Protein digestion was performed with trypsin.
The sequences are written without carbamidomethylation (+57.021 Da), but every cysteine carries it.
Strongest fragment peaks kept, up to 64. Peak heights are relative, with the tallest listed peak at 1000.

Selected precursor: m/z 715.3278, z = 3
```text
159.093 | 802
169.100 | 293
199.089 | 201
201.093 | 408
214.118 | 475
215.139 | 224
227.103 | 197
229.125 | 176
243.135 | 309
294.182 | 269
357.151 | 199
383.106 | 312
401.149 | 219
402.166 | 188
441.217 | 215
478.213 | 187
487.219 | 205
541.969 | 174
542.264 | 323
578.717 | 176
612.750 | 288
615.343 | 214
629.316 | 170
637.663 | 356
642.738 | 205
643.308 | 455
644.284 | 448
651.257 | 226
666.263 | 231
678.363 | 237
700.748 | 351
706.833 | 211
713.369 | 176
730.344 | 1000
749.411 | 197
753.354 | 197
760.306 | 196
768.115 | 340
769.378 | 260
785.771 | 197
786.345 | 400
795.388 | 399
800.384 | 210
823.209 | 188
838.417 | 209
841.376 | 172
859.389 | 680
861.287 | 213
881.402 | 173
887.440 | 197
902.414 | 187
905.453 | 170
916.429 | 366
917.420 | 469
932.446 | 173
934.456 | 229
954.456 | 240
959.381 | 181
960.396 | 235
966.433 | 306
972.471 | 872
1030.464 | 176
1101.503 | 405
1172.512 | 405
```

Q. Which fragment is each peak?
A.
y6	730.34
y8	972.47
immonium W	159.09
y7	859.39
b3	214.12
y5	643.31
y9	1101.50
b12	1172.51
b9	786.35
y7-CH4SO	795.39
y4	542.26
y2	294.18
y8-H2O	954.46
y3	441.22
y7-H2O	841.38

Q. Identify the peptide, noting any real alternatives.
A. AAAPEGGMTWAELESTTM[+15.9949]FK, 99%

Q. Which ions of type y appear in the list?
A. y2, y3, y4, y5, y6, y7, y8 and y9.